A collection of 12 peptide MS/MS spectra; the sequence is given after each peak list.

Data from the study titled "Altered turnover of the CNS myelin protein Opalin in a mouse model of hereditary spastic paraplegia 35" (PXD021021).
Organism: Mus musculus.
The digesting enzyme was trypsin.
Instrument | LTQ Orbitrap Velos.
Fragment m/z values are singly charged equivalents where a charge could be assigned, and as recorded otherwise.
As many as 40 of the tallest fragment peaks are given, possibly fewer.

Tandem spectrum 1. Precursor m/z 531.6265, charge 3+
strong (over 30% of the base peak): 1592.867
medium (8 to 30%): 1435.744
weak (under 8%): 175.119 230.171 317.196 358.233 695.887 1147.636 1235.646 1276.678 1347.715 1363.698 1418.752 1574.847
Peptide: [TMT6plex]-QSSEEK[TMT6plex]EAAR
Match probability: 90%
Assigned peaks: y1 175.12; cleaved tag 230.17; y3 317.20; b1 358.23; b6 1147.64; y9 1235.65; b7 1276.68; b8 1347.72; b9 1418.75; precursor 1592.87

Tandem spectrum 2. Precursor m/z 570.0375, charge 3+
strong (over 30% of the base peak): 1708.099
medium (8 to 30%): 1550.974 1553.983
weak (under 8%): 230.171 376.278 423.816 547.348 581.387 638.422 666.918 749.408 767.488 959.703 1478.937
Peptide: [TMT6plex]-GFLSDLLK[TMT6plex]K[TMT6plex]
Match probability: 90%
Assigned peaks: cleaved tag 230.17; y1 376.28; y3^2+ 423.82; b3 547.35; y6^2+ 581.39; b8^2+ 666.92; b5 749.41; y4 959.70; precursor 1708.10

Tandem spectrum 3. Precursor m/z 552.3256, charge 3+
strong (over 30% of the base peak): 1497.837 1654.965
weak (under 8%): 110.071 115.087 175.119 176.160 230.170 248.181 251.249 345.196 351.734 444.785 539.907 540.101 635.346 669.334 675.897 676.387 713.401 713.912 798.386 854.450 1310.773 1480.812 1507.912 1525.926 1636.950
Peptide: [TMT6plex]-DK[TMT6plex]VSFK[TMT6plex]DE
Match probability: 90%
Assigned peaks: cleaved tag 230.17; b1 345.20; b2^2+ 351.73; b4^2+ 444.79; y5 854.45; y7 1310.77; b7 1507.91; precursor 1654.97

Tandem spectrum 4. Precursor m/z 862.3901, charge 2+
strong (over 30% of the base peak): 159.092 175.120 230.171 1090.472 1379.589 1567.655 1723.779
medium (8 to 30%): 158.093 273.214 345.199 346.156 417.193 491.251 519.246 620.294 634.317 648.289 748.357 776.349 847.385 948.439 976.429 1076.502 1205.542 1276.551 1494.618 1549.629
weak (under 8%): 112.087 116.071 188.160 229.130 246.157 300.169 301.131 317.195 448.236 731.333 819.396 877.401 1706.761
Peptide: [TMT6plex]-DC[Propionamide]EQAENWMAAR
Match probability: 99%
Assigned peaks: R-NH3 immonium 112.09; y1-NH3 158.09; W immonium 159.09; y1 175.12; y2-NH3 229.13; cleaved tag 230.17; y2 246.16; y3-NH3 300.17; internal NW 301.13; y3 317.20; b1 345.20; y4 448.24; a2 491.25; b2 519.25; a3 620.29; y5 634.32; b3 648.29; y6-NH3 731.33; y6 748.36; b4 776.35; b5 847.39; y7 877.40; y8 948.44; b6 976.43; y9 1076.50; b7 1090.47; y10 1205.54; b8 1276.55; y11 1379.59; precursor 1723.78

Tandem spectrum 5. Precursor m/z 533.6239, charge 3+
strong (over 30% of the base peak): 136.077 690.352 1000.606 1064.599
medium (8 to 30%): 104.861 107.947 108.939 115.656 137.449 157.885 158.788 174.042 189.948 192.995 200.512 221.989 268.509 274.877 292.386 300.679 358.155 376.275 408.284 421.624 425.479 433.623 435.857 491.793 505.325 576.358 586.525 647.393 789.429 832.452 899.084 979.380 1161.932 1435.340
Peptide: [TMT6plex]-C[Propionamide]SQAVYAAEK[TMT6plex]
Match probability: 99%
Assigned peaks: Y immonium 136.08; y1 376.28; y2 505.33; y3 576.36; y4 647.39; b4 690.35

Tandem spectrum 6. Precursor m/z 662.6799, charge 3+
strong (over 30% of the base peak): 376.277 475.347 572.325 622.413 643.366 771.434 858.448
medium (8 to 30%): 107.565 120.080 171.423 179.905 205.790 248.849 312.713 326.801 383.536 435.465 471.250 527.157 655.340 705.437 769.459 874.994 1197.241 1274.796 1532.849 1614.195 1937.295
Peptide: [TMT6plex]-NVEAQSTEEM[Oxidation]FVK[TMT6plex]
Match probability: 99%
Assigned peaks: F immonium 120.08; y1 376.28; y2 475.35; b3 572.33; y3 622.41; b4 643.37; y4 769.46; b5 771.43; b6 858.45

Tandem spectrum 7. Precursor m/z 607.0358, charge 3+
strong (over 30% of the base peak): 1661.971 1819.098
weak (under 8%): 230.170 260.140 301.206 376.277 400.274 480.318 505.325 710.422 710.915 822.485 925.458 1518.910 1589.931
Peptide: [TMT6plex]-AVWLEK[TMT6plex]EEK[TMT6plex]
Match probability: 90%
Assigned peaks: cleaved tag 230.17; b1 301.21; y1 376.28; b2 400.27; y2 505.33; y7^2+ 710.42; y8 1518.91; precursor 1819.10

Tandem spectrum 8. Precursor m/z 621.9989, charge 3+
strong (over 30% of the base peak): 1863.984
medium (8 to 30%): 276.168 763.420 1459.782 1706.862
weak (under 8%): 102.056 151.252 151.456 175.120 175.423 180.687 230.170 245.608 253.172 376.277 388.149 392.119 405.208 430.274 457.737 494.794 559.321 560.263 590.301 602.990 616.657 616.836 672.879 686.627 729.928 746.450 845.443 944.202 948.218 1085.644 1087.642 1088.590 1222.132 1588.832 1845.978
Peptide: [TMT6plex]-QK[TMT6plex]GSEENLDETR
Match probability: 99%
Assigned peaks: E immonium 102.06; y1 175.12; cleaved tag 230.17; y2 276.17; y3 405.21; b4^2+ 430.27; b5^2+ 494.79; b6^2+ 559.32; b8^2+ 672.88; b11^2+ 845.44; b9 1459.78; b10 1588.83; precursor 1863.98

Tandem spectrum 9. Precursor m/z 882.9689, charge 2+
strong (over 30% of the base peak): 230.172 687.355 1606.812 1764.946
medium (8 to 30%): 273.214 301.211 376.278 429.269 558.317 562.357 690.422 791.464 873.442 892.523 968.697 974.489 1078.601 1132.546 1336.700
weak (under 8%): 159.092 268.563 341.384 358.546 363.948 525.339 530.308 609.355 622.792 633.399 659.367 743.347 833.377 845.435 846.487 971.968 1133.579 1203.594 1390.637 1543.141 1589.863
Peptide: [TMT6plex]-AQEEWTTGAWK[TMT6plex]
Match probability: 99%
Assigned peaks: W immonium 159.09; cleaved tag 230.17; a1 273.21; b1 301.21; y1 376.28; b2 429.27; a3 530.31; b3 558.32; y2 562.36; y3 633.40; a4 659.37; b4 687.36; y4 690.42; y5 791.46; b5 873.44; y6 892.52; b6 974.49; y7 1078.60; b8 1132.55; b9 1203.59; y9 1336.70; precursor 1764.95

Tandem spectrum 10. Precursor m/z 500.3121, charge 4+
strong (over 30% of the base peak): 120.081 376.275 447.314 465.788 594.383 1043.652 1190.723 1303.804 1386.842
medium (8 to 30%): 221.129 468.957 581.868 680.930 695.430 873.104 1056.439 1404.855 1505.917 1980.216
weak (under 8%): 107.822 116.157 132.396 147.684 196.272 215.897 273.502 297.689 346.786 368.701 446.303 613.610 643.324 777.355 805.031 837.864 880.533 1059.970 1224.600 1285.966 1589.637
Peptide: [TMT6plex]-K[TMT6plex]VEDLFLTFAK[TMT6plex]
Match probability: 99%
Assigned peaks: F immonium 120.08; y1 376.28; y2 447.31; b4^2+ 465.79; y3 594.38; y4 695.43; b5 1043.65; b6 1190.72; b7 1303.80; b8-H2O 1386.84; b8 1404.86

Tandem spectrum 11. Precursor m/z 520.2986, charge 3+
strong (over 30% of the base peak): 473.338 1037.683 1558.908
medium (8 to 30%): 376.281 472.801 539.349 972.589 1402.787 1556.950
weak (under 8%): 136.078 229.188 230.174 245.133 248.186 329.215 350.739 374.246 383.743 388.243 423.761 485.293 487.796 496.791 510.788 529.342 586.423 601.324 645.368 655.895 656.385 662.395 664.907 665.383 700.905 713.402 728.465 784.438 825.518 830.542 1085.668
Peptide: [TMT6plex]-RFEIAC[Propionamide]YK[TMT6plex]
Match probability: 90%
Assigned peaks: Y immonium 136.08; cleaved tag 230.17; y1 376.28; b4^2+ 388.24; b5^2+ 423.76; b6^2+ 510.79; y2 539.35; b3-NH3 645.37; b3 662.40; y3 713.40; y4 784.44; precursor 1558.91

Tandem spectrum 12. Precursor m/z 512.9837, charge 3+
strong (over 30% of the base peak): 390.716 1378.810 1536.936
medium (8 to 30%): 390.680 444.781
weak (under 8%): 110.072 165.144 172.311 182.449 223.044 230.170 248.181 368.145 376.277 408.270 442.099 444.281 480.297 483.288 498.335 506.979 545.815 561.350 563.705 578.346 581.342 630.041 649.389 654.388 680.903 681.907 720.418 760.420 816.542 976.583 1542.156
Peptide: [TMT6plex]-SVK[TMT6plex]DAMAK[TMT6plex]
Match probability: 90%
Assigned peaks: cleaved tag 230.17; y1 376.28; b4^2+ 444.78; b5^2+ 480.30; precursor-H2O^3+ 506.98; b6^2+ 545.82; y6^2+ 561.35; y3 578.35; b7^2+ 581.34; y4 649.39; precursor 1536.94